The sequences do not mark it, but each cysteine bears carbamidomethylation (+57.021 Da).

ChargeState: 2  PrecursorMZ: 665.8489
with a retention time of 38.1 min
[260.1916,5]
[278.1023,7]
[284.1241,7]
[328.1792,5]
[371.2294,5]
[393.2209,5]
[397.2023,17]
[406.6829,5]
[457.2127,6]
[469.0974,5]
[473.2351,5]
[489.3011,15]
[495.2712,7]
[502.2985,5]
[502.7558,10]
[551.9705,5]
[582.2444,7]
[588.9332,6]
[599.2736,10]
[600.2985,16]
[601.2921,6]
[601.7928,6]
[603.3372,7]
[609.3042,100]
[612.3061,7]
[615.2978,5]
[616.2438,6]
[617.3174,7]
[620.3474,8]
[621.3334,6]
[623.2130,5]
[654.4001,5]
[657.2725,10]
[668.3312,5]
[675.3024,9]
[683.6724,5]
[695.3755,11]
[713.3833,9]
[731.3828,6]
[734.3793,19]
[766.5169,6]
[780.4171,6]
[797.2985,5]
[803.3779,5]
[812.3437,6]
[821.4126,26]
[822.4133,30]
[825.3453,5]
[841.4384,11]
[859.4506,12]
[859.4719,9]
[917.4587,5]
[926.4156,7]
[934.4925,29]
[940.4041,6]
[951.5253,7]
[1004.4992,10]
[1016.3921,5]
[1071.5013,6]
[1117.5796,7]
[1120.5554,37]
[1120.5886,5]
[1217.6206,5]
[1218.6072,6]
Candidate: LPGELSNMTQLK
Confidence in the match: 99%
Elemental formula: C57H99N15O19S
Theoretical neutral mass: 1329.6962 Da
Backbone bonds with an ion: 8 of 11
Precursor neutral mass: 1329.683 Da
Stretches of unproven order: G3-E4, T9-Q10, L11-K12
Peaks accounted for:
y(2): 260.1916
y(3)-NH3: 371.2294
b(4): 397.2023
y(4): 489.3011
y(11)-H2O++: 600.2985
y(11)++: 609.3042
y(5): 620.3474
y(6): 734.3793
y(7): 821.4126
y(8)-NH3: 917.4587
b(9)-NH3: 926.4156
y(8): 934.4925
b(10): 1071.5013
y(10): 1120.5554
y(11): 1217.6206

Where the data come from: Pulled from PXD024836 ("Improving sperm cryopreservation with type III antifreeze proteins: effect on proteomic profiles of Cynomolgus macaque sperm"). Conditions of this sample: organism: Macaca fascicularis; material: sperm. The protease used was trypsin. The data come from timsTOF Pro.